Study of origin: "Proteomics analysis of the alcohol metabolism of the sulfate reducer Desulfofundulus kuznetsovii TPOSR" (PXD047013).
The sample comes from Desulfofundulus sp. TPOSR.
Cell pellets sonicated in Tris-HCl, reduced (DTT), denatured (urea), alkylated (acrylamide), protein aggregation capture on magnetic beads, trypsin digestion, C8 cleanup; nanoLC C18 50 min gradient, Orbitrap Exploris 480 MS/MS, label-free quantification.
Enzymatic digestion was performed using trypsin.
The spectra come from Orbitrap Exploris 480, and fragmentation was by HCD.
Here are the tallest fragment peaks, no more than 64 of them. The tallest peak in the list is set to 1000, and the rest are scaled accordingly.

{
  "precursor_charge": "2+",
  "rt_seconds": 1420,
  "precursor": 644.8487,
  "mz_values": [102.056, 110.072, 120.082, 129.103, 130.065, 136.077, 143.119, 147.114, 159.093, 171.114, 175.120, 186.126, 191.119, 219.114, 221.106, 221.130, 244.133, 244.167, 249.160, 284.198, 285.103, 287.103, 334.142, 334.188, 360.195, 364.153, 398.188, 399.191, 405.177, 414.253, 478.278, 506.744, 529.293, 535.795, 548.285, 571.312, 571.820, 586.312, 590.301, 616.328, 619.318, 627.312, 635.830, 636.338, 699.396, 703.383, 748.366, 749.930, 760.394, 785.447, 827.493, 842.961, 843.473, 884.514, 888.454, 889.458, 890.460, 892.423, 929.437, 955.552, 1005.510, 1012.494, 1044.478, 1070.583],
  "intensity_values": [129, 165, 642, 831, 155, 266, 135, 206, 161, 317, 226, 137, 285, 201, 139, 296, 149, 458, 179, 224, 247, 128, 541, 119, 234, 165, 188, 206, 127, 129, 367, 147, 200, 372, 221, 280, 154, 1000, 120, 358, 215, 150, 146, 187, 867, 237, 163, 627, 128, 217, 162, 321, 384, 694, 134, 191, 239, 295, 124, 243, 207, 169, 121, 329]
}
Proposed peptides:
* FADAGKIGPWAR (confidence 99%)
Elemental formula: C60H89N17O15 | Share of listed intensity explained: 47% | Bond coverage: 9 of 11 | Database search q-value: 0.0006 | Measured neutral mass: 1287.683 Da | Order not shown by the fragments: P9-A11
Identified fragments: 586.312: y5; 699.396: y6; 884.514: y8; 120.082: Imm-F; 334.142: b3; 535.795: y10^2+; 478.278: y9^2+; 1070.583: y10; 171.114: int. IG; 191.119: a2; 571.312: y11^2+; 955.552: y9; 703.383: b7; 175.120: y1; 219.114: b2; 529.293: y4; 636.338: p-17^2+; 827.493: y7; 159.093: Imm-W; 186.126: int. GK; 143.119: int. IG-28; 414.253: y7^2+; 760.394: b8; 405.177: b4; 590.301: b6